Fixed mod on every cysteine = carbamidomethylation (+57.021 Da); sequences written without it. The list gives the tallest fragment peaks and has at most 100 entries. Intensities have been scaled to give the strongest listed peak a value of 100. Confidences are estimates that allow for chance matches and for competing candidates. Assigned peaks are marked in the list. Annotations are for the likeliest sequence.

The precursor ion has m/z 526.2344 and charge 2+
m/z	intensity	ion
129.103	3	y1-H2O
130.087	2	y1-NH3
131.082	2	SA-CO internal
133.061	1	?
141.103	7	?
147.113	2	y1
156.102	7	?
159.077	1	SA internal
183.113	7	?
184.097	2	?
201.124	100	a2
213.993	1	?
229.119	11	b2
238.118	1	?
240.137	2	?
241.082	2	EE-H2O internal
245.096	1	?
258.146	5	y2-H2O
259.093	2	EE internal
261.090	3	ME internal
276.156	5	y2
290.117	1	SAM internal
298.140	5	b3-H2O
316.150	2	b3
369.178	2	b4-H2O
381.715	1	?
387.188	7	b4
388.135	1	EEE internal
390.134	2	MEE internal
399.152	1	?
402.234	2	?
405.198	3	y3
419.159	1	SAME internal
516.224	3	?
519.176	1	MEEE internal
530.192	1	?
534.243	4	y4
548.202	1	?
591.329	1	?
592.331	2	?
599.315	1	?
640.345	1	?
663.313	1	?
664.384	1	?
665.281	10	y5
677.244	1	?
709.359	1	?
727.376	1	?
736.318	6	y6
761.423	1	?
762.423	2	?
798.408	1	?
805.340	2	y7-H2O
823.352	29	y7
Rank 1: DISAMEEEK (prob. 99%)
Formula: C42H70N10O19S; Calculated mass: 1050.4539 Da; Share of listed intensity explained: 80%; Cleavages seen: 7 of 8; Organism: Homo sapiens

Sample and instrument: The sample material stems from Homo sapiens. The proteins underwent trypsin digestion. Fragment ions were generated by HCD.